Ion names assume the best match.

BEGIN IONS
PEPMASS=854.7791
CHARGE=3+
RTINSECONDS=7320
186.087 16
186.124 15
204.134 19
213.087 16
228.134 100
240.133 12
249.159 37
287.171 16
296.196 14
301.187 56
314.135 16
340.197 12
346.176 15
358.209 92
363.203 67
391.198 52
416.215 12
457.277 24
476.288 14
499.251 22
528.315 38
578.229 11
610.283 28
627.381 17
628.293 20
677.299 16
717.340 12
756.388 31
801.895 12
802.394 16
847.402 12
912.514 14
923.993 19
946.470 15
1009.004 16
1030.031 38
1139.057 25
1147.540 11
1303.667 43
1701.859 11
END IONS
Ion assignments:
  204.134 y2 +GK
  301.187 y3 +P
  358.209 y4 +G
  457.277 y5 +V
  528.315 y6 +A
  627.381 y7 +V
  912.514 y10 +GEV
  1303.667 y13 +PMY
  923.993 y18²⁺
  1030.031 y20²⁺ +PD
  228.134 b3 +GGL
  391.198 b4 +Y
  186.124 y2-H2O
  340.197 y4-H2O
  1009.004 b19-H2O²⁺
  363.203 a4
  213.087 int PD
  287.171 int TGK
  314.135 int PDT
  416.215 int TGKE
  499.251 int PDTGK
  578.229 int PMYGE
  628.293 int PDTGKE
  677.299 int PMYGEV
Match: GGLYIPDTGKEKPMYGEVVAVGPGK (prob. 99%)
PTMs: none | Elemental formula: C116H184N28O35S | Precursor mass error: -1.8 ppm | Share of listed intensity explained: 73% | Protein's organism: Chlorobaculum tepidum | Neutral mass: 2561.315 Da

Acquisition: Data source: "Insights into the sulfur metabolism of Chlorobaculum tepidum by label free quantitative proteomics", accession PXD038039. This sample is of Chlorobaculum tepidum TLS origin. Recorded for this sample: material: whole cell lysate; time: 40 hours post incubation. Proteolysis: trypsin. Ion dissociation was performed by HCD.